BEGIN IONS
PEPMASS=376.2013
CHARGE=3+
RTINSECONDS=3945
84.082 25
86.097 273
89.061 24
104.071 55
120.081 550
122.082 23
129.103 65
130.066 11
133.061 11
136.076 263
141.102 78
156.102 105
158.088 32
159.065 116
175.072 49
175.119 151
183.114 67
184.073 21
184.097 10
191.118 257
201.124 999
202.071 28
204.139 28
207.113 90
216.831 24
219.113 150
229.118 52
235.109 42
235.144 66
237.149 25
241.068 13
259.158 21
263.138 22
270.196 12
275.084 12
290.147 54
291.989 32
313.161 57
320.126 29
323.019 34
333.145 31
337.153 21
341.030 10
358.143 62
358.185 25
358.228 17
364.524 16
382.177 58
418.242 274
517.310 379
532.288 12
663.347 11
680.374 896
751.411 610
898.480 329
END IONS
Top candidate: DIFAYVKDR
Reliability: confident, 99%
Chemical formula: C52H79N13O15
Monoisotopic mass: 1125.5819 Da
Precursor error: +0.2 ppm
Bonds covered: 7 of 8
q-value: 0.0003
Protein: Bromodomain adjacent to zinc finger domain protein 1A (BAZ1A, Q9NRL2)
Residues: 107-115
Taxon: Homo sapiens
Stretches of unproven order: D1-I2
Assignments: imm K-17 at 84.082, imm L/I at 86.097, imm F at 120.081, imm Y at 136.076, y1 at 175.119, internal FA-28 at 191.118, a2 at 201.124, internal AY-28 at 207.113, internal FA at 219.113, b2 at 229.118, internal AY at 235.109, internal YV-28 at 235.144, y4(2+) at 259.158, internal YV at 263.138, y2 at 290.147, internal FAY at 382.177, y3 at 418.242, y4 at 517.310, y5-17 at 663.347, y5 at 680.374, y6 at 751.411, y7 at 898.480

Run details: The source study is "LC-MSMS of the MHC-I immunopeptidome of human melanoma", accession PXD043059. Source species: Homo sapiens. Experimental condition: extract: MHC class I immunoprecipitated peptides. Data were acquired on peptides that had not been treated with a protease. The mass spectrometer was orbitrap.